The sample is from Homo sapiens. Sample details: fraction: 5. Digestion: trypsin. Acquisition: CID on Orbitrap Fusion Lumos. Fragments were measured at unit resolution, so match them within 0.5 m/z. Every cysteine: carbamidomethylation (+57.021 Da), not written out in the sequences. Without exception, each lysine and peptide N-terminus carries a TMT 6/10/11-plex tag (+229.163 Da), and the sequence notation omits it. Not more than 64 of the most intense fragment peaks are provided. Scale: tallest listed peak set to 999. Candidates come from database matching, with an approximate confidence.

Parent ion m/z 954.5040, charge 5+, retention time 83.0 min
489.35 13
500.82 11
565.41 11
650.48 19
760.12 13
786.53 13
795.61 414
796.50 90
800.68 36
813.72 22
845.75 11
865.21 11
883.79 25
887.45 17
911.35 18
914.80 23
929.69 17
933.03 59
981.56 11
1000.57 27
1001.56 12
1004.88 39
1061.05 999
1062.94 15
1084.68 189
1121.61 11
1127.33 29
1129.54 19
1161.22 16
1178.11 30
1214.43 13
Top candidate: STAPETAIECTQAPAPASEDEKVVVEPPEGEEKVEK
ID confidence: 0.90
Modified residues: only the fixed ones
Molecular formula: C195[13C]16H343N45[15N]4O72S
Calculated mass: 4767.4824 Da
Precursor mass error: +0.3 ppm
Backbone bonds with an ion: 6 of 35
Protein match: Chromodomain-helicase-DNA-binding protein 4 (CHD4, Q14839)
Location: 1585-1620
Species: Homo sapiens
Labelled peaks: 800.68 = y10^2+ | 914.80 = y12^2+ | 1061.05 = y23^3+ | 1084.68 = y24^3+ | 1127.33 = y25^3+ | 1000.57 = b8 | 795.61 = b13^2+ | 1001.56 = b8 isotope